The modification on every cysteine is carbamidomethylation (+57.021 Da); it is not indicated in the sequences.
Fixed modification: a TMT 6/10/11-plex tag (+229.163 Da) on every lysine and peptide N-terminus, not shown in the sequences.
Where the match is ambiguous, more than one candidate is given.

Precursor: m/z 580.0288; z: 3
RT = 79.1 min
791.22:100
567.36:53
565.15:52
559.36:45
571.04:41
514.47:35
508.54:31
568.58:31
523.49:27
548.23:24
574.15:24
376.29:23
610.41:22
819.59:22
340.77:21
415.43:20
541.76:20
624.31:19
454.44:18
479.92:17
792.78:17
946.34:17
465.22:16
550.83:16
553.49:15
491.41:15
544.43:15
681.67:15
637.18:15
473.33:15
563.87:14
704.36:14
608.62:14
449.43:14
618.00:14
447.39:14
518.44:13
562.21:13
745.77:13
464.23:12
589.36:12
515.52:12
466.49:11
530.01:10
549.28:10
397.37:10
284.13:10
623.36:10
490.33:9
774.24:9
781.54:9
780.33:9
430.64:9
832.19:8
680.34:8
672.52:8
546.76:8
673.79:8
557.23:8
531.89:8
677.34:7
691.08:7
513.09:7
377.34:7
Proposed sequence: KLEEGISFK [confident, 99%]
Mods: only the fixed ones | Elemental formula: C72[13C]12H139N14[15N]3O21 | Precursor mass error: +0.0 ppm | Backbone bonds with an ion: 6 of 8 | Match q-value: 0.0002 | From protein: Tigger transposable element-derived protein 2 (TIGD2, Q4W5G0) | Organism: Homo sapiens | Precursor neutral mass: 1737.065 Da | Order taken from the database: K1-E3
Peak assignments: 376.29 [y(1)], 523.49 [y(2)], 610.41 [y(3)], 415.43 [b(3)++], 479.92 [b(4)++], 508.54 [b(5)++], 565.15 [b(6)++], 608.62 [b(7)++], 559.36 [a(1)], 672.52 [a(2)], 377.34 [y(1) iso1]

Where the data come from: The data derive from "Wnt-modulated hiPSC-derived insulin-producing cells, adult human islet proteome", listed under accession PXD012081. Sample: Homo sapiens. Conditions of this sample: run type: fraction series; material: hiPSC-derived pancreatic endocrine cells and adult pancreatic islets (mixed in TMT pool); extract: basic pH reversed-phase peptide fraction. The protease here was trypsin. The fragmentation method was CID, and the measurements were made on Orbitrap Fusion. Low-resolution MS/MS; allow 0.5 m/z on fragment masses.